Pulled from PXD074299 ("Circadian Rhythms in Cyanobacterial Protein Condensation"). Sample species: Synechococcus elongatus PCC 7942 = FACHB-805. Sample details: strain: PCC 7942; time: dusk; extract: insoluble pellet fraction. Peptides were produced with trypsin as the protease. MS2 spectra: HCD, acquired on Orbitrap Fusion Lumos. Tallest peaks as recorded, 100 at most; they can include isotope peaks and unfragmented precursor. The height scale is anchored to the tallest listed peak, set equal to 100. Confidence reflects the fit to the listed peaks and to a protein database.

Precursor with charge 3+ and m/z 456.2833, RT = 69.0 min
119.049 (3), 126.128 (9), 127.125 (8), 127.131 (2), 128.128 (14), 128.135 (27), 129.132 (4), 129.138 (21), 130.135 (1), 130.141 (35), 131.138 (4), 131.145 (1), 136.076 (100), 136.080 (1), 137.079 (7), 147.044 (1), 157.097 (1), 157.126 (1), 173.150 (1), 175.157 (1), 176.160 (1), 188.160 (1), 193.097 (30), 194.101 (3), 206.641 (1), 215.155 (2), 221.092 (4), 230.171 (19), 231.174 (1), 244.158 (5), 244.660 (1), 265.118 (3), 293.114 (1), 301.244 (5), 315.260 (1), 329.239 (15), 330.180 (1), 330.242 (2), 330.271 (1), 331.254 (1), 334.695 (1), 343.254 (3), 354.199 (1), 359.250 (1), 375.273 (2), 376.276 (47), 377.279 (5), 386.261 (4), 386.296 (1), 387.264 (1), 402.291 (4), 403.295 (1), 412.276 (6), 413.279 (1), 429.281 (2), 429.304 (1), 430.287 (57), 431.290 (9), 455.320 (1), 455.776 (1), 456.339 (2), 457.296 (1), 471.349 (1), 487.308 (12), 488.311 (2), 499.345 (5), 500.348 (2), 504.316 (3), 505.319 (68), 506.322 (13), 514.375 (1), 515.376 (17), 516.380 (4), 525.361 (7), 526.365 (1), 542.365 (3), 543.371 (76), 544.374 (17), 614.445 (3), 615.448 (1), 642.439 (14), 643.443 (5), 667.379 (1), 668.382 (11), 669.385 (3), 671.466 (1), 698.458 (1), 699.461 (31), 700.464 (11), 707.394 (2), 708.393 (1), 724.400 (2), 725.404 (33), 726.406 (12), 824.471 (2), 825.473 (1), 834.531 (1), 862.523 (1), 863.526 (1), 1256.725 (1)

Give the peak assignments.
376.276 y1 +K(tmt), 505.319 y2 +E, 668.382 y3 +Y, 334.695 y3^2, 725.404 y4 +G, 824.471 y5 +V, 329.239 b1 +(tmt)-V, 430.287 b2 +T, 543.371 b3 +L, 642.439 b4 +V, 699.461 b5 +G, 862.523 b6 +Y, 359.250 y1-NH3, 487.308 y2-H2O, 244.158 y2-H2O^2, 707.394 y4-H2O, 354.199 y4-H2O^2, 412.276 b2-H2O, 525.361 b3-H2O, 301.244 a1, 402.291 a2, 515.376 a3, 614.445 a4, 671.466 a5, 834.531 a6, 157.097 internal VG, 193.097 internal GY-CO, 221.092 internal GY, 265.118 internal YE-CO, 293.114 internal YE, 136.076 imm(Y), 230.171 whole tag, 126.128 reporter, 127.125 reporter, 127.131 reporter, 128.128 reporter, 128.135 reporter, 129.132 reporter, 129.138 reporter, 130.135 reporter, 130.141 reporter, 131.138 reporter, 131.145 reporter, 137.079 imm(Y) iso1, 194.101 internal GY-CO iso1, 231.174 whole tag iso1, 244.660 y2-H2O^2 iso1, 330.242 b1 iso1, 377.279 y1 iso1, 403.295 a2 iso1, 413.279 b2-H2O iso1, 431.290 b2 iso1, 488.311 y2-H2O iso1, 506.322 y2 iso1, 516.380 a3 iso1, 526.365 b3-H2O iso1, 544.374 b3 iso1, 615.448 a4 iso1, 643.443 b4 iso1, 669.385 y3 iso1, 700.464 b5 iso1, 708.393 y4-H2O iso1, 726.406 y4 iso1, 825.473 y5 iso1, 863.526 b6 iso1

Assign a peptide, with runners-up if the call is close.
(tmt)-VTLVGYEK(tmt), probability 0.99

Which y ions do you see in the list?
y1, y2, y3, y4 and y5.

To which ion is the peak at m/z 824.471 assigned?
m/z 824.471 is labelled y5, which refers to the last 5 residues (VGYEK), charge 1+.